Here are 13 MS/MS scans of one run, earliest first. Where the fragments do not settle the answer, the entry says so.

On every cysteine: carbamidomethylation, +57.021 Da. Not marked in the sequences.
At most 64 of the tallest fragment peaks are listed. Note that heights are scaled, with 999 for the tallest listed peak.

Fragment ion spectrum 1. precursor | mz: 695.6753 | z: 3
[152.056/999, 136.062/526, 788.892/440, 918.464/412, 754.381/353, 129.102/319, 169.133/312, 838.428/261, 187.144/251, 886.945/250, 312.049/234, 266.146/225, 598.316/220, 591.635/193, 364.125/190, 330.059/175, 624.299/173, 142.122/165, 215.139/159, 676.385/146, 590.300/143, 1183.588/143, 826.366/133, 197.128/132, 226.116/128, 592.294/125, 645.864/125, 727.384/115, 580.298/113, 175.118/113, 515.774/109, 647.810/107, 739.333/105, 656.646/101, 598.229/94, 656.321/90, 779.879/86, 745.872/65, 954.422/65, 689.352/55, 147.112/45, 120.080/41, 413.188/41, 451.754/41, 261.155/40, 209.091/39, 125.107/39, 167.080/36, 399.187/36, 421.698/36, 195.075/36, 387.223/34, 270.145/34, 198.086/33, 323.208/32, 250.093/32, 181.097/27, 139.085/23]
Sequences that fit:
* LTPVS[Phospho]PVQHQGATVNNTNK | 99%
PTMs: phosphorylation on S5 | Monoisotopic mass: 2084.0052 Da | Protein's organism: Homo sapiens
Peaks accounted for: {"129.102": "y1-H2O", "147.112": "y1", "187.144": "a2", "197.128": "b2-H2O", "215.139": "b2", "261.155": "y2", "364.125": "internal PVS[Phospho]", "590.300": "y5", "592.294": "y11²⁺", "624.299": "y17³⁺", "647.810": "y12-NH3²⁺", "656.321": "y12²⁺", "689.352": "y6", "745.872": "y14-NH3²⁺", "754.381": "y14²⁺", "788.892": "y15-H3PO4²⁺", "838.428": "y16-H3PO4²⁺", "886.945": "y17-H3PO4²⁺", "918.464": "y9", "1183.588": "y11"}

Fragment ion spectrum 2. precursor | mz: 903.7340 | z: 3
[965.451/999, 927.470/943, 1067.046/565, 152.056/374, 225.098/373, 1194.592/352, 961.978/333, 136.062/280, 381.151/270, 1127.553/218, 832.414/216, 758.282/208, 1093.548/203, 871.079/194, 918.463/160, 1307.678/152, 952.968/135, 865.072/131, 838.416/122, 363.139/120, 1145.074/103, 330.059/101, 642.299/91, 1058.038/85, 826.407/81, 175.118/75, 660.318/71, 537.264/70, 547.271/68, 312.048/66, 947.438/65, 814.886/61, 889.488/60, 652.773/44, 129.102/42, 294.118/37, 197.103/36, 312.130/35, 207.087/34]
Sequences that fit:
* HSSS[Phospho]PLS[Phospho]PGGPTHLTKPTTTSSSER | 80%
* HSS[Phospho]SPLS[Phospho]PGGPTHLTKPTTTSSSER | 5%
Localization is not certain.
Protein's organism: Homo sapiens
Peaks accounted for, taking the likeliest candidate: {"175.118": "y1", "197.103": "a2", "207.087": "b2-H2O", "225.098": "b2", "294.118": "b3-H2O", "312.130": "b3", "381.151": "b4-H3PO4", "547.271": "y10²⁺", "652.773": "b13-H3PO4²⁺", "758.282": "b7-H3PO4", "871.079": "parent-H3PO4³⁺", "918.463": "y18-H2O²⁺", "927.470": "y18²⁺", "947.438": "y9-H2O", "961.978": "y19-H3PO4²⁺", "965.451": "y9", "1067.046": "y21-H3PO4²⁺", "1093.548": "y10", "1194.592": "y11", "1307.678": "y12"}

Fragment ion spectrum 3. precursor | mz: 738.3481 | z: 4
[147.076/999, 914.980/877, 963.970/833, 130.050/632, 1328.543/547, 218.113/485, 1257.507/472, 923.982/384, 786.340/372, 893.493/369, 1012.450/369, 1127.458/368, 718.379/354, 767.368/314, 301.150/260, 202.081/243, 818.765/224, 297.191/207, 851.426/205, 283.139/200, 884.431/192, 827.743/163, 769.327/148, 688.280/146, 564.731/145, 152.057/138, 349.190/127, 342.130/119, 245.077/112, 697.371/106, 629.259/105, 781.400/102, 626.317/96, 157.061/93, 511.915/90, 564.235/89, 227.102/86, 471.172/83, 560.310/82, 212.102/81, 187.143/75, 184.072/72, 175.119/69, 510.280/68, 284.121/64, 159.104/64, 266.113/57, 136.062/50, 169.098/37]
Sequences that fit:
* NSVAGSNPAKPGLGS[Phospho]PGRYS[Phospho]PVHGSQLR | 75%
* NSVAGS[Phospho]NPAKPGLGSPGRYS[Phospho]PVHGSQLR | 15%
Localization is not certain.
Protein's organism: Homo sapiens
Peaks accounted for, taking the likeliest candidate: {"175.119": "y1", "184.072": "b2-H2O", "202.081": "b2", "283.139": "b3-H2O", "284.121": "b3-NH3", "297.191": "internal PAK", "301.150": "b3", "349.190": "y6²⁺", "511.915": "y13³⁺", "560.310": "y5", "697.371": "y6", "718.379": "y13-H3PO4²⁺", "767.368": "y13²⁺", "893.493": "y8", "963.970": "y18-H3PO4²⁺"}

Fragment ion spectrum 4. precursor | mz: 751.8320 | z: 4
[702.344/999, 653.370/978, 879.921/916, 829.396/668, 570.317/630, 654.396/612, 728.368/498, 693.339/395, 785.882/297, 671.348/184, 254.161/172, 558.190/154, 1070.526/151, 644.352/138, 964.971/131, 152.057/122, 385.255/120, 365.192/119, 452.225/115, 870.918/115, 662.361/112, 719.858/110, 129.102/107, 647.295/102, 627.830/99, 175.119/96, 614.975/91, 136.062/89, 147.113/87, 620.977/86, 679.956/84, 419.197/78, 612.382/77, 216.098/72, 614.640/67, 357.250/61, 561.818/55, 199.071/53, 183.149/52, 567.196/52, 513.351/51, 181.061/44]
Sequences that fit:
* QSSEEHS[Phospho]PNGLTSDNSDGQGERPLNLR | 65%
* QSS[Phospho]EEHSPNGLTSDNSDGQGERPLNLR | 30%
Localization is not certain.
Protein's organism: Homo sapiens
Peaks accounted for, taking the likeliest candidate: {"175.119": "y1", "199.071": "b2-NH3", "216.098": "b2", "254.161": "internal RP", "558.190": "b10-H2O²⁺", "567.196": "b10²⁺", "570.317": "y10²⁺", "612.382": "y5", "627.830": "y11²⁺", "671.348": "y12²⁺", "719.858": "y13-NH3²⁺", "728.368": "y13²⁺", "785.882": "y14²⁺", "829.396": "y15²⁺", "870.918": "y16-H2O²⁺", "879.921": "y16²⁺", "964.971": "y18²⁺", "1070.526": "y20²⁺"}

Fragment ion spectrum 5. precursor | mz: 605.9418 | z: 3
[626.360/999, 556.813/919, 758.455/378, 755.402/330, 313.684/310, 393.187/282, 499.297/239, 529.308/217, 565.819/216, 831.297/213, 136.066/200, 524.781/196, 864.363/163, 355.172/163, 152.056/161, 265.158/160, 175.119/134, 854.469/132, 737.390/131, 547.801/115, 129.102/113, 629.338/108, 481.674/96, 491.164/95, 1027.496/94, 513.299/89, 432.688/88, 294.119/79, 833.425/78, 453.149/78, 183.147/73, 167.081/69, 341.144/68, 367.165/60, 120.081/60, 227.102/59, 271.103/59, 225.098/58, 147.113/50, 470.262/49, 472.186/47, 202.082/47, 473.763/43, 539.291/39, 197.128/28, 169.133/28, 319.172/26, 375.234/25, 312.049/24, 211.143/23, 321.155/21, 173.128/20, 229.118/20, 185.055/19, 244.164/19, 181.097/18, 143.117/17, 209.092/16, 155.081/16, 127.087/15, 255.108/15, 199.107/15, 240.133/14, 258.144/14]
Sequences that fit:
* SHS[Phospho]VPENMVEPPLSGR | 95%
* S[Phospho]HSVPENMVEPPLSGR | 5%
Localization is not certain.
PTMs: phosphorylation on S3 | Monoisotopic mass: 1814.8022 Da | Protein's organism: Homo sapiens
Peaks accounted for, taking the likeliest candidate: {"169.133": "internal VP-CO", "175.119": "y1", "197.128": "internal VP", "199.107": "internal PE-CO", "209.092": "internal PE-H2O", "211.143": "internal PL", "225.098": "b2", "227.102": "internal PE", "229.118": "internal VE", "240.133": "internal LSG-H2O", "258.144": "internal LSG", "265.158": "y5²⁺", "294.119": "b3-H3PO4", "313.684": "y6²⁺", "319.172": "y3", "341.144": "internal PEN", "367.165": "b7-H3PO4²⁺", "393.187": "b4-H3PO4", "432.688": "b8-H3PO4²⁺", "472.186": "internal PENM", "481.674": "b8²⁺", "491.164": "b4", "529.308": "y5", "626.360": "y6", "737.390": "y7-H2O", "755.402": "y7", "831.297": "b7", "854.469": "y8", "864.363": "b8-H3PO4"}

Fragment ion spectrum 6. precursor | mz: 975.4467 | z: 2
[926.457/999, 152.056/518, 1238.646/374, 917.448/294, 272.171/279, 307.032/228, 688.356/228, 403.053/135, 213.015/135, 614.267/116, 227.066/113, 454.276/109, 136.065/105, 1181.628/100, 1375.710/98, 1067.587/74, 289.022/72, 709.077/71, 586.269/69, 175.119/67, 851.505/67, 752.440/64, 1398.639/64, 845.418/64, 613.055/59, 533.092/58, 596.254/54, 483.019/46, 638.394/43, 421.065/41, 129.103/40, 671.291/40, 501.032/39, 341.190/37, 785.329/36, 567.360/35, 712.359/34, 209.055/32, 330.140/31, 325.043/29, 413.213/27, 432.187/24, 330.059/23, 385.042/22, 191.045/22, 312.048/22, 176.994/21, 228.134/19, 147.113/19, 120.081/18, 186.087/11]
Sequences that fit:
* SGQGFHGNSEVNAILS[Phospho]PR | 99%
PTMs: phosphorylation on S16 | Monoisotopic mass: 1948.8793 Da | Protein's organism: Homo sapiens
Peaks accounted for: {"120.081": "Imm-F", "175.119": "y1", "186.087": "internal GQ", "272.171": "y2", "330.140": "b4", "341.190": "y3-H3PO4", "454.276": "y4-H3PO4", "567.360": "y5-H3PO4", "586.269": "a6", "596.254": "b6-H2O", "614.267": "b6", "638.394": "y6-H3PO4", "671.291": "b7", "688.356": "y13-H3PO4²⁺", "752.440": "y7-H3PO4", "785.329": "b8", "851.505": "y8-H3PO4", "926.457": "parent-H3PO4²⁺", "1067.587": "y10-H3PO4", "1181.628": "y11-H3PO4", "1238.646": "y12-H3PO4", "1375.710": "y13-H3PO4", "1398.639": "b14"}

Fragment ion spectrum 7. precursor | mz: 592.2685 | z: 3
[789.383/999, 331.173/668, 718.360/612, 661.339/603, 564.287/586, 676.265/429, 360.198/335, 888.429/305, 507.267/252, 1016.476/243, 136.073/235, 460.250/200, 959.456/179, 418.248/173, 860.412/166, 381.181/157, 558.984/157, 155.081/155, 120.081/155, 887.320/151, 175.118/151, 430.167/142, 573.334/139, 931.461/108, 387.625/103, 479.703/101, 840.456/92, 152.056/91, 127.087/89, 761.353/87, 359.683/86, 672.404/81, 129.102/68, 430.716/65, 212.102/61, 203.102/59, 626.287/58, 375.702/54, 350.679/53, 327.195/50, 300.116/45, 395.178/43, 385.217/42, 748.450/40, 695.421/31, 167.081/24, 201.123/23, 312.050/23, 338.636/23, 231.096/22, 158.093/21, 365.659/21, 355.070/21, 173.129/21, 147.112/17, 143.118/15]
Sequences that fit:
* YGS[Phospho]RDDLVAGPGFGGAR | 99%
PTMs: phosphorylation on S3 | Monoisotopic mass: 1773.7836 Da | Protein's organism: Homo sapiens
Peaks accounted for: {"120.081": "Imm-F", "127.087": "internal GP-CO", "155.081": "internal GP", "158.093": "y1-NH3", "175.118": "y1", "212.102": "internal GPG", "331.173": "y7²⁺", "338.636": "b6-H3PO4²⁺", "359.683": "y8²⁺", "360.198": "y4", "387.625": "b6²⁺", "395.178": "b7-H3PO4²⁺", "507.267": "y5", "564.287": "y6", "661.339": "y7", "676.265": "b6-H3PO4", "718.360": "y8", "887.320": "b7", "959.456": "b9-H3PO4", "1016.476": "b10-H3PO4"}

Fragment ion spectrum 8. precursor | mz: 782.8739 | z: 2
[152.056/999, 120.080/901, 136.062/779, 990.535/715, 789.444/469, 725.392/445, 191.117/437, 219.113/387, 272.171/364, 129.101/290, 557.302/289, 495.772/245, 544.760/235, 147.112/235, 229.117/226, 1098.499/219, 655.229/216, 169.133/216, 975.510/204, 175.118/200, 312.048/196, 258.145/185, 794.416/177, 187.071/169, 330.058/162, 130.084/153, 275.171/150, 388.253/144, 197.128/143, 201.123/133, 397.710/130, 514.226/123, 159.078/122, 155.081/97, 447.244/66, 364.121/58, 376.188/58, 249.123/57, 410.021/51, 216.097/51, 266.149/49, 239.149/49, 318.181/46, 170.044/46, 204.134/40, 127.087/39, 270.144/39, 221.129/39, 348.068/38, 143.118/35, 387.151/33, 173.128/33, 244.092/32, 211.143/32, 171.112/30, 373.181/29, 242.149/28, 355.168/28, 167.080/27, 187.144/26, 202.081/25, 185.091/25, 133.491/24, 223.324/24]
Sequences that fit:
* IDFTPVS[Phospho]PAPSPTR | 95%
PTMs: phosphorylation on S7 | Monoisotopic mass: 1563.7334 Da | Protein's organism: Homo sapiens
Peaks accounted for: {"120.080": "Imm-F", "175.118": "y1", "201.123": "a2", "229.117": "b2", "266.149": "internal PAP", "376.188": "b3", "397.710": "y8-H3PO4²⁺", "447.244": "y9-H3PO4²⁺", "495.772": "y10-H3PO4²⁺", "544.760": "y10²⁺", "557.302": "y5", "725.392": "y7", "794.416": "y8-H3PO4", "990.535": "y10-H3PO4"}

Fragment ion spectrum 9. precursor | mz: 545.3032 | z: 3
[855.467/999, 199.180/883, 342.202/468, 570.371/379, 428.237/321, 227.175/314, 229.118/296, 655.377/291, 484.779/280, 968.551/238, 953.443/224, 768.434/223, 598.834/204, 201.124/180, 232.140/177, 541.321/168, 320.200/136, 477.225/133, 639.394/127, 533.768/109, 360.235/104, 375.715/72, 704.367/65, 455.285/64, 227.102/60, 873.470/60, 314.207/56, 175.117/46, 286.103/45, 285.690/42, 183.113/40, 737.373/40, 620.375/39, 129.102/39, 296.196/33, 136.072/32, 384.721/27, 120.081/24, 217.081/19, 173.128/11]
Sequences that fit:
* IILDLISES[Phospho]PIKGR | 99%
PTMs: phosphorylation on S9 | Monoisotopic mass: 1632.8852 Da | Protein's organism: Homo sapiens
Peaks accounted for: {"173.128": "internal IS-CO", "175.117": "y1", "183.113": "internal IS-H2O", "199.180": "a2", "201.124": "internal IS", "217.081": "internal SE", "227.175": "b2", "229.118": "internal LD", "232.140": "y2", "285.690": "y5²⁺", "296.196": "internal LIS-H2O", "314.207": "internal LIS", "320.200": "y6-H3PO4²⁺", "342.202": "internal ILD", "360.235": "y3", "384.721": "y7-H3PO4²⁺", "428.237": "y8-H3PO4²⁺", "455.285": "b4", "477.225": "y8²⁺", "484.779": "y9-H3PO4²⁺", "533.768": "y9²⁺", "541.321": "y10-H3PO4²⁺", "570.371": "y5", "598.834": "y11-H3PO4²⁺", "639.394": "y6-H3PO4", "655.377": "y12-H3PO4²⁺", "704.367": "y12²⁺", "737.373": "y6", "768.434": "y7-H3PO4", "855.467": "y8-H3PO4", "953.443": "y8", "968.551": "y9-H3PO4"}

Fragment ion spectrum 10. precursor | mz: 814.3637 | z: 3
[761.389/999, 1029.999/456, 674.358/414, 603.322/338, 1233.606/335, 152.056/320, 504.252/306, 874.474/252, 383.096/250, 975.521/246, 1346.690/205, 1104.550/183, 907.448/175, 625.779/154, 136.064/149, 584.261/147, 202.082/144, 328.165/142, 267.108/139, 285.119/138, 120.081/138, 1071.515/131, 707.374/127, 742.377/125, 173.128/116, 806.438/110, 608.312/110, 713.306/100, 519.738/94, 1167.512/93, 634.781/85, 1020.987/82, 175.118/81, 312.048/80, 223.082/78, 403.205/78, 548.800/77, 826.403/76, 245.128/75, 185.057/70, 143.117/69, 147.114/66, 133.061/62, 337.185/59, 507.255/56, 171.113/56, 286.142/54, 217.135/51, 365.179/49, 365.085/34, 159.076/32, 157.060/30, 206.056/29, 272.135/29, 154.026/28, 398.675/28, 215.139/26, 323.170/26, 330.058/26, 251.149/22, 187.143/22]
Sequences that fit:
* NST[Phospho]PFMAEHLEETLSAVTNNR | 99%
PTMs: phosphorylation on T3 | Monoisotopic mass: 2440.0730 Da | Protein's organism: Homo sapiens
Peaks accounted for: {"120.081": "Imm-F", "143.117": "internal AV-CO", "159.076": "internal SA", "171.113": "internal AV", "175.118": "y1", "185.057": "b2-NH3", "187.143": "internal TL-CO", "202.082": "b2", "215.139": "internal TL", "217.135": "internal PF-CO", "245.128": "internal PF", "251.149": "internal HL", "267.108": "internal EH", "272.135": "y2-NH3", "285.119": "b3-H3PO4", "365.085": "b3-H2O", "383.096": "b3", "403.205": "y3", "504.252": "y4", "603.322": "y5", "674.358": "y6", "713.306": "internal PFMAEH", "742.377": "y13²⁺", "761.389": "y7", "874.474": "y8", "975.521": "y9", "1020.987": "y18-H2O²⁺", "1029.999": "y18²⁺", "1071.515": "y19-H3PO4²⁺", "1233.606": "y11", "1346.690": "y12"}

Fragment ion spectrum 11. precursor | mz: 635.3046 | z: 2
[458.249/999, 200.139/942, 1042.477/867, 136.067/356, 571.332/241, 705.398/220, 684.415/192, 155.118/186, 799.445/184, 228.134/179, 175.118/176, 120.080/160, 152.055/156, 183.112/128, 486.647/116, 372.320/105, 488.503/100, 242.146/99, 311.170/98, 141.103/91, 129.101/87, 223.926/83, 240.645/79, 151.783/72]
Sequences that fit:
* NIY[Phospho]DILPWR | 99%
PTMs: phosphorylation on Y3 | Monoisotopic mass: 1268.5955 Da | Protein's organism: Homo sapiens
Peaks accounted for: {"175.118": "y1", "200.139": "a2", "228.134": "b2", "458.249": "y3", "571.332": "y4", "684.415": "y5", "799.445": "y6", "1042.477": "y7"}

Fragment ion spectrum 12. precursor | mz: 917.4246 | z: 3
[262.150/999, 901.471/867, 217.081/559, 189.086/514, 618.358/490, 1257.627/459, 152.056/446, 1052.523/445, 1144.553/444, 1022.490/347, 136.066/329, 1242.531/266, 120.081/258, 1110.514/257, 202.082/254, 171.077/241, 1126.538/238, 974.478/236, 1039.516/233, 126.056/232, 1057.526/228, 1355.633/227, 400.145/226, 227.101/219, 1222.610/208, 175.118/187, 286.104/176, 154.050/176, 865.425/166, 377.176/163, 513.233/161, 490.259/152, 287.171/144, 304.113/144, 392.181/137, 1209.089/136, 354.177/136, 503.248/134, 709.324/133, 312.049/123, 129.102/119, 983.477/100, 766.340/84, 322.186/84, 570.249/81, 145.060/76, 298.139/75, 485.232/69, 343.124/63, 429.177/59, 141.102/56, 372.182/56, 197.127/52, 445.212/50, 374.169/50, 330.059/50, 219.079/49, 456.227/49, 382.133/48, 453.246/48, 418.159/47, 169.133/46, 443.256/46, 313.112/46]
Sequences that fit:
* SESGGLGVSMVEYVLSSS[Phospho]PADKLDSR | 85%
* SESGGLGVSMVEYVLSS[Phospho]SPADKLDSR | 10%
Localization is not certain.
PTMs: phosphorylation on S18 | Monoisotopic mass: 2749.2518 Da | Protein's organism: Homo sapiens
Peaks accounted for, taking the likeliest candidate: {"145.060": "internal SG", "175.118": "y1", "189.086": "a2", "202.082": "internal SGG", "217.081": "b2", "219.079": "internal SM", "262.150": "y2", "286.104": "b3-H2O", "304.113": "b3", "343.124": "b4-H2O", "374.169": "internal VEY-H2O", "377.176": "y3", "392.181": "internal VEY", "400.145": "b5-H2O", "418.159": "b5", "490.259": "y4", "513.233": "b6-H2O", "570.249": "b7-H2O", "618.358": "y5", "901.471": "y8", "983.477": "y18-H3PO4²⁺", "1057.526": "y10-H3PO4", "1110.514": "y20²⁺", "1144.553": "y11-H3PO4", "1242.531": "y11"}

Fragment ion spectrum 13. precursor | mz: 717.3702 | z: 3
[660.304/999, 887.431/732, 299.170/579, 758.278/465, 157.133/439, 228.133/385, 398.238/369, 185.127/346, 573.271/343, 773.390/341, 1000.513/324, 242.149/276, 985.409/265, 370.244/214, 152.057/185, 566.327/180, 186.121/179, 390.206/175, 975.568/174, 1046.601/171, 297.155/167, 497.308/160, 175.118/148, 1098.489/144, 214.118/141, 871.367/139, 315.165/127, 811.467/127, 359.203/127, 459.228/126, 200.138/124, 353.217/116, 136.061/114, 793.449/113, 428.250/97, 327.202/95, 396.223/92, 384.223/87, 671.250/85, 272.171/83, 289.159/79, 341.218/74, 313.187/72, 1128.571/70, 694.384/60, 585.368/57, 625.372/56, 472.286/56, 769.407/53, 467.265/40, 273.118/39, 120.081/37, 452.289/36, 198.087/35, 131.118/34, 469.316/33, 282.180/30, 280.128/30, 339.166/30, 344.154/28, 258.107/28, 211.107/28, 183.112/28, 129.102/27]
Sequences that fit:
* ALNVVQSVLQINLSNS[Phospho]TNR | 95%
PTMs: phosphorylation on S16 | Monoisotopic mass: 2149.0892 Da | Protein's organism: Homo sapiens
Peaks accounted for: {"157.133": "a2", "175.118": "y1", "185.127": "b2", "200.138": "internal LN-CO", "214.118": "internal NV", "228.133": "internal LN", "242.149": "internal LQ", "289.159": "y2", "297.155": "internal VQS-H2O", "299.170": "b3", "313.187": "internal NVV", "315.165": "internal VQS", "327.202": "internal LNV", "341.218": "internal VLQ", "370.244": "a4", "390.206": "y3", "398.238": "b4", "428.250": "internal QSVL", "459.228": "y4-H3PO4", "497.308": "b5", "573.271": "y5-H3PO4", "625.372": "b6", "660.304": "y6-H3PO4", "671.250": "y5", "694.384": "b7-H2O", "758.278": "y6", "773.390": "y7-H3PO4", "793.449": "b8-H2O", "811.467": "b8", "871.367": "y7", "887.431": "y8-H3PO4", "985.409": "y8", "1000.513": "y9-H3PO4", "1098.489": "y9", "1128.571": "y10-H3PO4"}

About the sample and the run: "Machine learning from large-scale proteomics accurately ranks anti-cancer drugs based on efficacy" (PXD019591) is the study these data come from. This sample is of Homo sapiens origin. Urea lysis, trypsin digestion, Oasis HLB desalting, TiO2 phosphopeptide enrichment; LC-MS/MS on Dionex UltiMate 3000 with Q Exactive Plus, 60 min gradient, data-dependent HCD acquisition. Peptides were produced with trypsin as the protease. Measured on Q Exactive Plus.